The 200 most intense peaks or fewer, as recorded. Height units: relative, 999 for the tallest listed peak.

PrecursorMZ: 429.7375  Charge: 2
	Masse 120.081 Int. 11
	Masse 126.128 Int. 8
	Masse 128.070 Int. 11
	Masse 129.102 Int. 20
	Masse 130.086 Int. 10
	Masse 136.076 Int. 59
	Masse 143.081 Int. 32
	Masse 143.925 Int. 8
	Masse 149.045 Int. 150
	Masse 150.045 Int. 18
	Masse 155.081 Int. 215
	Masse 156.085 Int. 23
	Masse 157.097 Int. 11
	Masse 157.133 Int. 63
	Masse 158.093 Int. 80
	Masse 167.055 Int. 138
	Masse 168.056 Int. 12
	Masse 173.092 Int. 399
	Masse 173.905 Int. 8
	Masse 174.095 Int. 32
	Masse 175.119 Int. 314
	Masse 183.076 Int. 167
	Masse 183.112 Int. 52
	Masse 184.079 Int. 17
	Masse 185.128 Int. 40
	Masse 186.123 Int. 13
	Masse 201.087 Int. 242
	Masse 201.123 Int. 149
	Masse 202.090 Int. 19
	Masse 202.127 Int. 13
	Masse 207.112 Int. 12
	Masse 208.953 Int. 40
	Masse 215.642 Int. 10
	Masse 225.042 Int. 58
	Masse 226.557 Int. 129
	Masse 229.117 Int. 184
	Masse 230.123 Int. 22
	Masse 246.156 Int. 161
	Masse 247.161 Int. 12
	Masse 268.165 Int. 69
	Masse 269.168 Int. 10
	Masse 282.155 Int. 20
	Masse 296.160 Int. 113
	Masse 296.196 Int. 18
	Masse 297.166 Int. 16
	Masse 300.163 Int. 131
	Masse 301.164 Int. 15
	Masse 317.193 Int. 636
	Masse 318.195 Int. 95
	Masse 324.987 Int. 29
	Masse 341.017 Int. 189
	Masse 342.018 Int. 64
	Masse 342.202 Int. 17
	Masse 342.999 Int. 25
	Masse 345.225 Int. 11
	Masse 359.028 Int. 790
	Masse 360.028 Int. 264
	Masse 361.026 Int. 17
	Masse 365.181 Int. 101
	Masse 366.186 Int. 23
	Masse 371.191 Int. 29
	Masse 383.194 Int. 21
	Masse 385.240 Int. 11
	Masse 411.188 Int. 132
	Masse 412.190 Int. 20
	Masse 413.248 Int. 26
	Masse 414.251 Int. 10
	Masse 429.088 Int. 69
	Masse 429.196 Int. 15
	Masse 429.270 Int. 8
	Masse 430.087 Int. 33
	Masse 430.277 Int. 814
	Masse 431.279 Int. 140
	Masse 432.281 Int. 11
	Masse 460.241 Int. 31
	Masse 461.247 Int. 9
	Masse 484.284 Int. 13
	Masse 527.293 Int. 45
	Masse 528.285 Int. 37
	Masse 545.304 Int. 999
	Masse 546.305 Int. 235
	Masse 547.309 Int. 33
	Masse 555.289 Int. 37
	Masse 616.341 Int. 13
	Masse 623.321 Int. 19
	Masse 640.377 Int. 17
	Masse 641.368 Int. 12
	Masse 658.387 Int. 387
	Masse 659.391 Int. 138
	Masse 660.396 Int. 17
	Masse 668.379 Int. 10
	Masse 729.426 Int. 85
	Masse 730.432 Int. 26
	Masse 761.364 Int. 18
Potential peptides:
- EALDIAAR, probability 98%
Modified residues: none; Chemical formula: C36H63N11O13; Calculated monoisotopic mass: 857.4607 Da; Error: -0.3 ppm; Share of listed intensity explained: 57%; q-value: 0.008; Neutral mass: 857.460 Da; Order taken from the database: none
Fragment matches: AA internal at 143.081 | AL-CO internal at 157.133 | y1-NH3 at 158.093 | a2 at 173.092 | a2 M+1 at 174.095 | y1 at 175.119 | b2-H2O at 183.076 | b2-H2O M+1 at 184.079 | AL internal at 185.128 | b2 at 201.087 | LD-CO internal at 201.123 | b2 M+1 at 202.090 | LD-CO internal M+1 at 202.127 | y4^2+ at 215.642 | LD internal at 229.117 | LD internal M+1 at 230.123 | y2 at 246.156 | y2 M+1 at 247.161 | b3-H2O at 296.160 | b3-H2O M+1 at 297.166 | y3-NH3 at 300.163 | y3-NH3 M+1 at 301.164 | y3 at 317.193 | y3 M+1 at 318.195 | LDI internal at 342.202 | DIAA internal at 371.191 | b4-H2O at 411.188 | b4-H2O M+1 at 412.190 | y4-NH3 at 413.248 | y4-NH3 M+1 at 414.251 | y5-H2O at 527.293 | y5 at 545.304 | y5 M+1 at 546.305 | y5 M+2 at 547.309 | y6-H2O at 640.377 | y6 at 658.387 | y6 M+1 at 659.391 | y6 M+2 at 660.396 | y7 at 729.426 | y7 M+1 at 730.432

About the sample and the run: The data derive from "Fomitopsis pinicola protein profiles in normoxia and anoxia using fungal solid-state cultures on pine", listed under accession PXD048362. Sample organism: Fomitopsis pinicola. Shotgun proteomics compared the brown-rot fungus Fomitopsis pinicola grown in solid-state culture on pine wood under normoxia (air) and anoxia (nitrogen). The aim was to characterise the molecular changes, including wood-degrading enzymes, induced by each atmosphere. The proteins underwent trypsin digestion. Acquisition instrument: Orbitrap Exploris 480.